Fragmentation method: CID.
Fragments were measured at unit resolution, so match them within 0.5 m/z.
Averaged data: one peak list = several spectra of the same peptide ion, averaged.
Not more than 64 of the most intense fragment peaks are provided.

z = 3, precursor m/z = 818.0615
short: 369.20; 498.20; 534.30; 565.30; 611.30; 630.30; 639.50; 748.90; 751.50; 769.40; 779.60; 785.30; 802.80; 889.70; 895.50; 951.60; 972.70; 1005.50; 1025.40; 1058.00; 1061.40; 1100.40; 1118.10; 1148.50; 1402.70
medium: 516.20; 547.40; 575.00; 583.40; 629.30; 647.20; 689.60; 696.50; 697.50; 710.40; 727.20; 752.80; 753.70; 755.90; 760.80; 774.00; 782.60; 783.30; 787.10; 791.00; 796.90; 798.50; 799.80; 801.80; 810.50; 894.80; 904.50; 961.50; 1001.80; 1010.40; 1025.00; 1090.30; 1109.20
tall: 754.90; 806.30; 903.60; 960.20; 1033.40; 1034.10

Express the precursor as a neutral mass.
In daltons, 2451.163, from (m/z − 1.00728) × 3.

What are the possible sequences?
1. DGTLM(ox)LWDLNESTHLYSLEAK	near certain

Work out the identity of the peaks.
- 369.20: b4-H2O
- 516.20: b5-H2O
- 534.30: b5
- 547.40: y5
- 575.00: y10++
- 629.30: b6-H2O
- 630.30: b6-H2O isotope
- 639.50: y11++
- 647.20: b6
- 696.50: y12++ or b12++
- 710.40: y6
- 727.20: y18+++
- 752.80: y13++
- 754.90: y19-H2O+++
- 806.30: b14-H2O++ or y7-NH3
- 810.50: y14++
- 903.60: y15++
- 960.20: y16++
- 1033.40: y17++
- 1090.30: y18++
- 1118.10: b19++
- 1148.50: y10

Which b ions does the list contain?
b5, b6 and b19.

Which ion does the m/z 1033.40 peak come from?
The annotation at m/z 1033.40 is y17++, which stands for the last 17 residues (MLWDLNESTHLYSLEAK), charge 2+.

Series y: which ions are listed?
y5, y6, y10, y11, y13, y14, y15, y16, y17 and y18.